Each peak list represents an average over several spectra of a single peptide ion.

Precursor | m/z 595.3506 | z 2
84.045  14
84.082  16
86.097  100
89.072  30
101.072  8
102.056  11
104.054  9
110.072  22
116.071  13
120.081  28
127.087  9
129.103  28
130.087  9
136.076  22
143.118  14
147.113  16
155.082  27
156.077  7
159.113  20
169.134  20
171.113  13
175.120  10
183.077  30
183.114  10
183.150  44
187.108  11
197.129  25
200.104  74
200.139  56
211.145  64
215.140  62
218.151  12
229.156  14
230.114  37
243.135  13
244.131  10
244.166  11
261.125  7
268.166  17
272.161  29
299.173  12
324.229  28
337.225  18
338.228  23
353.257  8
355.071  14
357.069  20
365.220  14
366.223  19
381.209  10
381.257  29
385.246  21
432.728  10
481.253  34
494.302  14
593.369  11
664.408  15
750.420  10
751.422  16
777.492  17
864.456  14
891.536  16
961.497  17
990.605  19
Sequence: AQVNLAVLYAK
Confidence in the match: confident
Runners-up: none found
Mods: none
Molecular formula: C55H92N14O15
Cleavages seen: 8 of 10
Order not fixed by the main ion series: A1-Q2, L8-Y9
Fragment annotation:
84.045  14 (immonium Q-17)
84.082  16 (immonium K-17)
86.097  100 (immonium L/I)
89.072  30 (?)
101.072  8 (immonium Q)
102.056  11 (?)
104.054  9 (?)
110.072  22 (?)
116.071  13 (?)
120.081  28 (?)
127.087  9 (?)
129.103  28 (y1-18)
130.087  9 (y1-17)
136.076  22 (immonium Y)
143.118  14 (?)
147.113  16 (y1)
155.082  27 (?)
156.077  7 (?)
159.113  20 (?)
169.134  20 (?)
171.113  13 (?)
175.120  10 (?)
183.077  30 (b2-17)
183.114  10 (?)
183.150  44 (?)
187.108  11 (?)
197.129  25 (?)
200.104  74 (b2)
200.139  56 (y2-18)
211.145  64 (?)
215.140  62 (?)
218.151  12 (y2)
229.156  14 (?)
230.114  37 (?)
243.135  13 (?)
244.131  10 (?)
244.166  11 (?)
261.125  7 (?)
268.166  17 (?)
272.161  29 (?)
299.173  12 (b3)
324.229  28 (?)
337.225  18 (?)
338.228  23 (?)
353.257  8 (?)
355.071  14 (?)
357.069  20 (?)
365.220  14 (?)
366.223  19 (?)
381.209  10 (?)
381.257  29 (?)
385.246  21 (?)
432.728  10 (?)
481.253  34 (?)
494.302  14 (y4)
593.369  11 (y5)
664.408  15 (y6)
750.420  10 (?)
751.422  16 (?)
777.492  17 (y7)
864.456  14 (?)
891.536  16 (y8)
961.497  17 (?)
990.605  19 (y9)

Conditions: Species sampled: Escherichia coli. The peptide ions were fragmented by HCD.